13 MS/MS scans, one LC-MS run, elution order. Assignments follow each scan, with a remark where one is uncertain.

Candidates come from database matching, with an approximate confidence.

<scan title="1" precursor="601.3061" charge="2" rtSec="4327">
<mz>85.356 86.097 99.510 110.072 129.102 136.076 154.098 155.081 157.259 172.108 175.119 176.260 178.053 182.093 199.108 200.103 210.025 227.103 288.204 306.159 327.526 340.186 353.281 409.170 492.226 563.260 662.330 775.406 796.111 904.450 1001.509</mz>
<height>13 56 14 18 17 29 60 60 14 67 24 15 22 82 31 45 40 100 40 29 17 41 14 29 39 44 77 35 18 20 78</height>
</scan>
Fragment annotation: y1 = 175.119, y2 = 306.159, y4 = 492.226, y5 = 563.260, y6 = 662.330, y7 = 775.406, y8 = 904.450, y9 = 1001.509, b2 = 200.103, b2-H2O = 182.093, b4-NH3 = 409.170, a2 = 172.108, PE-CO internal = 199.108, PE internal = 227.103, PEI internal = 340.186, imm. L/I = 86.097
Peptide call: QAPEIVAGEMR picked at isotope +1
Probability: 99%

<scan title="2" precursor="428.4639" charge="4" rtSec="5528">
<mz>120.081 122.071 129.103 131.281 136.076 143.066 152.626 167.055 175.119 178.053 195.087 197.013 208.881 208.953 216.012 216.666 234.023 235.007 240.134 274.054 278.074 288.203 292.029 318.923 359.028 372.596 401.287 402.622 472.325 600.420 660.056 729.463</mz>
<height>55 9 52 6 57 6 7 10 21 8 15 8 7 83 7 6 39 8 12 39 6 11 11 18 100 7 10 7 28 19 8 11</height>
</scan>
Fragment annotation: y1 = 175.119, y2 = 288.203, y3 = 401.287, y4 = 472.325, y5 = 600.420, y6 = 729.463, imm. F = 120.081, imm. Y = 136.076
Peptide call: MGHSEEFYEKALLR picked at isotope +1
Probability: 90%

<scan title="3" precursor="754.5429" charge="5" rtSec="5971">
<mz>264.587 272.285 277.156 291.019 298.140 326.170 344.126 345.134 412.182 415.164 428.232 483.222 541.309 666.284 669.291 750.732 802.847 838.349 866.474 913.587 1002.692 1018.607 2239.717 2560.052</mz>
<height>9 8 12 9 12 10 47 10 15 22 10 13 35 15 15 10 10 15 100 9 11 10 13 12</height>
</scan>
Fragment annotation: y13++ = 666.284, y17++ = 838.349, b4 = 428.232, b5 = 541.309, b8 = 866.474, parent-H2O^5 = 750.732, PAE internal = 298.140, LPD internal = 326.170, PMD internal = 344.126, PAEN internal = 412.182, PMDA internal = 415.164, PAENA internal = 483.222, PDLPMD internal = 669.291
Peptide call: DRGVLPDLPMDASAPAENATAASADGGGTDGSHHYESK picked at isotope +1
Probability: 60%

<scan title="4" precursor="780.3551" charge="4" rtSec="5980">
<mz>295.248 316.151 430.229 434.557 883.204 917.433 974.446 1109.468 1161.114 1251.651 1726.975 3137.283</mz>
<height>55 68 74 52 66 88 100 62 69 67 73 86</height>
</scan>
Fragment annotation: y10 = 1109.468, b4 = 430.229, b9 = 917.433, b10 = 974.446, TVD internal = 316.151
Peptide call: KATETADAEGYTVDSLQDIM[+15.9949]EDDDGGVKK picked at isotope +1
Probability: 45%
Alternatives: KATETADAEGYTVDSLQ[+0.9840]DIM[+15.9949]EDDDGGVKK, probability 15%
The extra dalton could be deamidation or an isotope peak.

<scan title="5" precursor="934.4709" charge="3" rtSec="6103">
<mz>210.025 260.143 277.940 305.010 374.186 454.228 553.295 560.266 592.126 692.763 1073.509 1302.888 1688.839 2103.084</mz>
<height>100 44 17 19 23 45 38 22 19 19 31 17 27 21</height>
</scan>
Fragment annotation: y8 = 1073.509, b2 = 260.143, b3 = 374.186, b4 = 560.266, PVQE internal = 454.228, PVQEV internal = 553.295
Peptide call: MKNWPVQEVPQNFKFTHEQHFK picked at isotope +2
Probability: 55%

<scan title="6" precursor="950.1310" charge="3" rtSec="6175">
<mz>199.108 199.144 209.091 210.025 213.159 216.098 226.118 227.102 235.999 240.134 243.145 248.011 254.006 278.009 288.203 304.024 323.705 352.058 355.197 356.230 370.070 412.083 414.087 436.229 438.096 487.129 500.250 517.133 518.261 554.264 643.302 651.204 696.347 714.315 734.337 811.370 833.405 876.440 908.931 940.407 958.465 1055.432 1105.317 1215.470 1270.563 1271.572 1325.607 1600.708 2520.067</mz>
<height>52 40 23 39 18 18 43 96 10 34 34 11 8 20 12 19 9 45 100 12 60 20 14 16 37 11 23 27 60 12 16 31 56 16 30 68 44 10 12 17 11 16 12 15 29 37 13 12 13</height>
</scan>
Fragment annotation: y2 = 288.203, y5 = 696.347, y6 = 811.370, y15++ = 908.931, y16++ = 958.465, b2 = 199.144, b22-H2O++ = 1271.572
Peptide call: VVPEKYTDVPMMANPARHDYMNIR picked at isotope +1
Probability: 90%

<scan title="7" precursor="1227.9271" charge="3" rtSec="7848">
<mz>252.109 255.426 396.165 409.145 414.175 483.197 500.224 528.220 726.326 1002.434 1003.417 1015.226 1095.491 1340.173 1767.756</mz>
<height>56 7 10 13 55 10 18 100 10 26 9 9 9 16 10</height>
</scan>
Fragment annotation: y23++ = 1340.173, b3 = 414.175, b4 = 528.220, b8 = 1002.434, b3-H2O = 396.165, a4 = 500.224, HN internal = 252.109
Peptide call: FEHNPYVDPDGVDVTELDVLPFNTHEQIRER picked at isotope +1
Probability: 60%

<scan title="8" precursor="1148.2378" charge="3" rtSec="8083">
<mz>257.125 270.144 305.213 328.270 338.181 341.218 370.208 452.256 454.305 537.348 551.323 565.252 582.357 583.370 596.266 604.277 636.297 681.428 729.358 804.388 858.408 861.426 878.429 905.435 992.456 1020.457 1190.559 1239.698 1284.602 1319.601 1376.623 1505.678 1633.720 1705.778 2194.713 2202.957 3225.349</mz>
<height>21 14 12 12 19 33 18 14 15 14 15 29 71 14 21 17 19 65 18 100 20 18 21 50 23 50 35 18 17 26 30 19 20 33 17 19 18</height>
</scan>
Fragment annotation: y5 = 565.252, y6 = 636.297, y8 = 804.388, y9 = 905.435, y10 = 1020.457, y12 = 1190.559, y13 = 1319.601, y14 = 1376.623, y16 = 1633.720, b3 = 341.218, b5 = 582.357, b6 = 681.428, b4-NH3 = 452.256, QQ internal = 257.125, TPA internal = 270.144, LQQ internal = 370.208
Peptide call: VLQQLVPAAFAAEAEAGAAEQGEGIDTPAASSSER picked at isotope +1
Probability: 90%

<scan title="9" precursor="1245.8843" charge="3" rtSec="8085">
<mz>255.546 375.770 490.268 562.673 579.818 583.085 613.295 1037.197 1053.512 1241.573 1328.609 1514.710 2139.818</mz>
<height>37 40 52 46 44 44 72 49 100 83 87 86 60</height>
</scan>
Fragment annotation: y9 = 1053.512, y11 = 1241.573, y12 = 1328.609, y13 = 1514.710, b6 = 613.295
Peptide call: HSSTTVGTSSGADTASDDAMDLIWSGMPDVHDAMLR picked at isotope +1
Probability: 60%

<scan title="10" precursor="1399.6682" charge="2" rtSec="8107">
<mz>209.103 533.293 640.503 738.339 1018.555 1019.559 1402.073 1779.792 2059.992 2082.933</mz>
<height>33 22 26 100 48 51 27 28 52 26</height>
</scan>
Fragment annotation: y5 = 533.293, y10 = 1018.555, b2 = 209.103, b7 = 738.339, y10 M+1 = 1019.559
Peptide call: HAGETLEPNTMFATYDPAAFVSDAIK picked at isotope +2
Probability: 60%

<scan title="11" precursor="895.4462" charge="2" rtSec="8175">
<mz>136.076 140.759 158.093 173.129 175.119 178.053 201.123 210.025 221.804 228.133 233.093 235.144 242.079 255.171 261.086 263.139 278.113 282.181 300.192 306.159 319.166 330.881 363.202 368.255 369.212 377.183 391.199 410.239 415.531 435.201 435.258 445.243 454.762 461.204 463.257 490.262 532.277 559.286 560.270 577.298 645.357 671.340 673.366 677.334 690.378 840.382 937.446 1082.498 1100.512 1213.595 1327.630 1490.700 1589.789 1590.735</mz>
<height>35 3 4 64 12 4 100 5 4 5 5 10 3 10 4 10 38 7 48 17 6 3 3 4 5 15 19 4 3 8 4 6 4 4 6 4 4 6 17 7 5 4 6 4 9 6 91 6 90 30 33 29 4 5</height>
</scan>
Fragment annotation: y1 = 175.119, y2 = 306.159, y3 = 435.201, y5 = 677.334, y6 = 840.382, y7 = 937.446, y8 = 1100.512, y9 = 1213.595, y10 = 1327.630, y11 = 1490.700, y12 = 1589.789, b2 = 201.123, b3 = 300.192, b4 = 463.257, b5 = 577.298, b6 = 690.378, y1-NH3 = 158.093, y8-H2O = 1082.498, b3-H2O = 282.181, b4-H2O = 445.243, b5-H2O = 559.286, b5-NH3 = 560.270, b6-NH3 = 673.366, a2 = 173.129, a4 = 435.258, NI internal = 228.133, VY-CO internal = 235.144, VY internal = 263.139, YN internal = 278.113, VYN internal = 377.183, YNI internal = 391.199, LVYN internal = 490.262, imm. Y = 136.076
Peptide call: SLVYNIYPYLEEMR
Probability: 99%

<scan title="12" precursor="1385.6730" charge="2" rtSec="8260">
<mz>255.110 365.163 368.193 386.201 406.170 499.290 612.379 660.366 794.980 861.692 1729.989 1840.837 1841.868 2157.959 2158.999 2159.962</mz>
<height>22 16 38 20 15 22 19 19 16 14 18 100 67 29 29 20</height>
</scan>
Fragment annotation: y6 = 660.366, y17 = 1840.837, y20 = 2157.959, b4 = 386.201, b5 = 499.290, b6 = 612.379, b3-H2O = 255.110, b4-H2O = 368.193
Peptide call: NASLLLDTTPEAC[+57.0215]SVFGGFESGEVLR picked at isotope +1
Probability: 60%

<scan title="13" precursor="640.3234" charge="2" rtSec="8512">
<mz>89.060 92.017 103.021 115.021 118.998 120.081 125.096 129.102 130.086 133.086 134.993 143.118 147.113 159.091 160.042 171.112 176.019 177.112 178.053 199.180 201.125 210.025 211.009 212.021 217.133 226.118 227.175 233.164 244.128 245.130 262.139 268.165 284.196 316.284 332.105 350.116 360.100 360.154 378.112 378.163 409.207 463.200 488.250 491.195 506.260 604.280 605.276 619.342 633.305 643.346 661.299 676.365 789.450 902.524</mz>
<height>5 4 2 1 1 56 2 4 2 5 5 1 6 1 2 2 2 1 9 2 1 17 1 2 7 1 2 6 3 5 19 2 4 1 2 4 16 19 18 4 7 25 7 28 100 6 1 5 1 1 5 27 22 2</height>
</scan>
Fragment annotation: y1 = 147.113, y2 = 262.139, y3 = 409.207, y4 = 506.260, y5 = 619.342, y6 = 676.365, y7 = 789.450, y8 = 902.524, b3 = 378.112, b4 = 491.195, b5 = 604.280, b6 = 661.299, y1-H2O = 129.102, y1-NH3 = 130.086, y2-H2O = 244.128, y4-H2O = 488.250, b3-H2O = 360.100, a3 = 350.116, a4 = 463.200, a6 = 633.305, LG-CO internal = 143.118, LG internal = 171.112, IL-CO internal = 199.180, PF-CO internal = 217.133, IL internal = 227.175, PF internal = 245.130, GIP internal = 268.165, ILG internal = 284.196, PFD internal = 360.154, imm. F = 120.081
Peptide call: C[+39.9949]SFILGIPFDK
Probability: 70%

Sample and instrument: Species in the dataset: Leishmania tarentolae and Trypanosoma cruzi cruzi. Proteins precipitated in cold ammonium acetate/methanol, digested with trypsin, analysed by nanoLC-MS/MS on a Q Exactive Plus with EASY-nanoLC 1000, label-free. The proteins had been digested by trypsin.